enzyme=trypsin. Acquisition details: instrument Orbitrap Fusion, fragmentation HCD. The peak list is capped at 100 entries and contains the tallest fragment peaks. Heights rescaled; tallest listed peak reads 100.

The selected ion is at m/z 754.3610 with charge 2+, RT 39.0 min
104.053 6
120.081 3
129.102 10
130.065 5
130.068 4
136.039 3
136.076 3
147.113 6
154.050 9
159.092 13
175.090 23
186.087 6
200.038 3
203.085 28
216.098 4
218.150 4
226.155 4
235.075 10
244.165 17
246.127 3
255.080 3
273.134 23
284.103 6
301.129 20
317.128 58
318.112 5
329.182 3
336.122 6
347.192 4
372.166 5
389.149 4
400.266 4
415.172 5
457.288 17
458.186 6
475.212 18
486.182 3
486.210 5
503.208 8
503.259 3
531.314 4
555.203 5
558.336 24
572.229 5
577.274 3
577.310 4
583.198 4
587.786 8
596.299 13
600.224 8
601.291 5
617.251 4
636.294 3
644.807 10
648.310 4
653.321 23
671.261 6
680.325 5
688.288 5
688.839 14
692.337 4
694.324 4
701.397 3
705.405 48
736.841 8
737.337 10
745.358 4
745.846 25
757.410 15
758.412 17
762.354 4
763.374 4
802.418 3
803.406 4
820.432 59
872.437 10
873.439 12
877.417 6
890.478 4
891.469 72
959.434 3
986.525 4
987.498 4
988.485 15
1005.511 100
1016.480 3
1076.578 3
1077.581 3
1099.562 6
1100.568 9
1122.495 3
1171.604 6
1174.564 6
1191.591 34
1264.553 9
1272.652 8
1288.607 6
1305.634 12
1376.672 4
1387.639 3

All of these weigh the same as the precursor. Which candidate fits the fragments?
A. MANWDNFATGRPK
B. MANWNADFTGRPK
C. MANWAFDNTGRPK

Best fit: B
Series b and y, matched ions: 18 for A, 22 for B and 17 for C.

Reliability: very high
Marked peaks: 104.053 [imm M], 120.081 [imm F], 129.102 [y1-H2O], 147.113 [y1], 159.092 [imm W], 175.090 [a2], 186.087 [AN internal], 203.085 [b2], 226.155 [y2-H2O], 244.165 [y2], 273.134 [NW-CO internal], 301.129 [NW internal], 317.128 [b3], 372.166 [ANW internal], 400.266 [y3], 415.172 [NWN internal], 457.288 [y4], 475.212 [a4], 486.182 [b4-NH3], 486.210 [ANWN internal], 503.208 [b4], 503.259 [y9^2], 558.336 [y5], 587.786 [y10-NH3^2], 596.299 [y10^2], 600.224 [b5-NH3], 617.251 [b5], 644.807 [y11-NH3^2], 653.321 [y11^2], 671.261 [b6-NH3], 680.325 [y12-NH3^2], 688.288 [b6], 688.839 [y12^2], 705.405 [y6], 745.358 [prec-H2O^2], 745.846 [prec-NH3^2], 802.418 [y7-H2O], 803.406 [y7-NH3], 820.432 [y7], 891.469 [y8], 987.498 [y9-H2O], 988.485 [y9-NH3], 1005.511 [y9], 1174.564 [y10-NH3], 1191.591 [y10], 1264.553 [b11], 1288.607 [y11-NH3], 1305.634 [y11], 1376.672 [y12]